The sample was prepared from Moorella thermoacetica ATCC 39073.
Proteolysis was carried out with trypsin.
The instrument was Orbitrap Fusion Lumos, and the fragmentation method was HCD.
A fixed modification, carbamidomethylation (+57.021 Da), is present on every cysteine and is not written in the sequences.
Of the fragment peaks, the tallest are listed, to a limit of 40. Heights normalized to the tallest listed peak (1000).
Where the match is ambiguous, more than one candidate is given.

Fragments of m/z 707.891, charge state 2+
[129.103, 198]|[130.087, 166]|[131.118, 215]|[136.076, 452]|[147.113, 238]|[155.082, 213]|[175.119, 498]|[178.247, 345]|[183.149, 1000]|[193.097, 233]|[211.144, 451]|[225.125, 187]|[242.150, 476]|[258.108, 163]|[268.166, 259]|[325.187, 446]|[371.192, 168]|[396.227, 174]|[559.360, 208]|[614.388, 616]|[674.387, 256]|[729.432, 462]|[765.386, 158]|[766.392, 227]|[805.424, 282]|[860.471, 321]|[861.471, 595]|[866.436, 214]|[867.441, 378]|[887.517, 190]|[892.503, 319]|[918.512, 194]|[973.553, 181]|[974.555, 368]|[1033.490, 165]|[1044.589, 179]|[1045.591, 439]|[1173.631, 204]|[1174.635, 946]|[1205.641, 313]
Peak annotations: y1 175.119; y6 729.432; y7 860.471; y8 973.553; y9 1044.589; y10 1173.631; b2 242.150; b3 371.192; b2-NH3 225.125
Possible identities:
* IQEALMAIQLER, confident, 99%
Calculated mass: 1413.7650 Da; Cleavages seen: 6 of 11; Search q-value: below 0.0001; Precursor neutral mass: 1413.767 Da